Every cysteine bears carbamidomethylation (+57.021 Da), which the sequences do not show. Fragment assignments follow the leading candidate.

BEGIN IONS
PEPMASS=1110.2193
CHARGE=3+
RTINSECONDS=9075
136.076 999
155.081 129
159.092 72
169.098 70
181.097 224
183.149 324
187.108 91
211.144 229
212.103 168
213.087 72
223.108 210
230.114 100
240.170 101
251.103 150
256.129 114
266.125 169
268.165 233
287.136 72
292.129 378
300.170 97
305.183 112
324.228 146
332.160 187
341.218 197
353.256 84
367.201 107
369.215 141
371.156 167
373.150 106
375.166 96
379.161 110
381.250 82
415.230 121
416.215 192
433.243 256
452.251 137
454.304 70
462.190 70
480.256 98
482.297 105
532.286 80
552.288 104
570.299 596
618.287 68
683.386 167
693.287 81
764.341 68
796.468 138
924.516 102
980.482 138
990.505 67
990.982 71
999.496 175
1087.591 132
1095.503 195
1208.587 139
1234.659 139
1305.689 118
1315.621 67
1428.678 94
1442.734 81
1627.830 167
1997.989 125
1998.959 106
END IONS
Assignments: 305.183: y3; 433.243: y4; 570.299: y5; 683.386: y6; 796.468: y7; 924.516: y8; 1087.591: y9; 1234.659: y10; 1305.689: y11; 1627.830: y14; 1997.989: y18; 999.496: y18(2+); 187.108: b2; 415.230: y4-H2O; 416.215: y4-NH3; 552.288: y5-H2O; 990.982: y18-NH3(2+); 169.098: b2-H2O; 332.160: b3-H2O; 618.287: b6-H2O; 155.081: internal-GP; 183.149: internal-PI-CO; 211.144: internal-PI; 212.103: internal-QT-H2O; 223.108: internal-SY-CO; 230.114: internal-QT; 251.103: internal-SY; 256.129: internal-TGP; 266.125: internal-QH; 268.165: internal-GPI; 287.136: internal-QTG; 292.129: internal-YQ; 300.170: internal-IW; 324.228: internal-PII; 369.215: internal-TGPI; 371.156: internal-PGTN[Deamidated]; 373.150: internal-WGE; 379.161: internal-SYQ; 381.250: internal-GPII; 136.076: imm. Y; 159.092: imm. W
Peptide call: VSYQTGPIIWGEPGTN[Deamidated]GQHAFYQLIHQGTK
Match probability: 85%
Modifications: deamidation on N16
Elemental formula: C152H222N40O45
Intensity explained: 75%
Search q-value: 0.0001
Measured neutral mass: 3327.636 Da
Order not fixed by the main ion series: V1-S2, Y3-E12, P13-N16, G17-H19, G28-K30

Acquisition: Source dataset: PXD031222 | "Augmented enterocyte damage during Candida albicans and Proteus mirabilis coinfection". Species listed for the study: Candida albicans and Proteus mirabilis HI4320. Conditions of this sample: strain: HI4320; medium: KBM cell culture medium; treatment: none (unconditioned medium); time: 5 h. Proteins were cut into peptides with trypsin. The instrument in this experiment was Q Exactive HF.